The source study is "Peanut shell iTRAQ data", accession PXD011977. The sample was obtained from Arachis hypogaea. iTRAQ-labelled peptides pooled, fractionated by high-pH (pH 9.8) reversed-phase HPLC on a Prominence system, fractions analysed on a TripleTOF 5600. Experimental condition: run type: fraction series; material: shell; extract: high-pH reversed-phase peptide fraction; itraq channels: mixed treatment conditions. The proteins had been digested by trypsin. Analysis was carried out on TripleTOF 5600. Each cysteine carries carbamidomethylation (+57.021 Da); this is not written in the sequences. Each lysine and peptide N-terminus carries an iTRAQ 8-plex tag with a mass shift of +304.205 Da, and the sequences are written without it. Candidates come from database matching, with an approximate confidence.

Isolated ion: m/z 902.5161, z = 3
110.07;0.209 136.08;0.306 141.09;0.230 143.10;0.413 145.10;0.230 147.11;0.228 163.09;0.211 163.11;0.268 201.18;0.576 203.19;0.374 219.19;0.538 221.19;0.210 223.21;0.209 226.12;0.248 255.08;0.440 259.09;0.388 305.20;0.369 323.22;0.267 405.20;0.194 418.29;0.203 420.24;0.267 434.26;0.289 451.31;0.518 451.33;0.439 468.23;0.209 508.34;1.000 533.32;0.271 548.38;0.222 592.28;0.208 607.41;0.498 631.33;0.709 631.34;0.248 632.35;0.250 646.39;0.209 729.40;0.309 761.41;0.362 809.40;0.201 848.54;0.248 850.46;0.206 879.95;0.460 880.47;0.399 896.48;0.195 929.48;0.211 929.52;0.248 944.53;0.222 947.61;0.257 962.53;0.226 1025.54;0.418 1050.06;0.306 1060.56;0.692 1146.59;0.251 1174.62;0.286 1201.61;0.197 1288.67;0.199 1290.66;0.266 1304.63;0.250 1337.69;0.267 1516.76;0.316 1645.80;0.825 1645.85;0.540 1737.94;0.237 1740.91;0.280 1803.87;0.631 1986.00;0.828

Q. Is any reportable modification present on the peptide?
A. No modifications to list.

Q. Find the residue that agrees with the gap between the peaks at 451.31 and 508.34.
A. The peaks are 57.03 apart, matching glycine (G) with residue mass 57.02.

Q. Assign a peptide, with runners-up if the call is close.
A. EVLQREDDLNEIVQLVGK
How sure: confident, 99%

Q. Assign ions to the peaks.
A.
y2 508.34
b14 1986.00
b11 1645.85
y1 451.31
y3 607.41
b12^2 879.95
b10 1516.76
b15^2 1050.06
b1 434.26
b7 1174.62
b12-18 1740.91
b2 533.32
y6 947.61
y5 848.54
b13^2 929.48

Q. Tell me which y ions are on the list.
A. y1, y2, y3, y5 and y6.

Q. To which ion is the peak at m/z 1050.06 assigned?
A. At m/z 1050.06: b15^2, corresponding to the first 15 residues (EVLQREDDLNEIVQL), charge 2+.

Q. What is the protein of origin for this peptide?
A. V-type proton ATPase catalytic subunit A (Ahy_A04g021649, A0A445DLJ6), residues 568 to 585.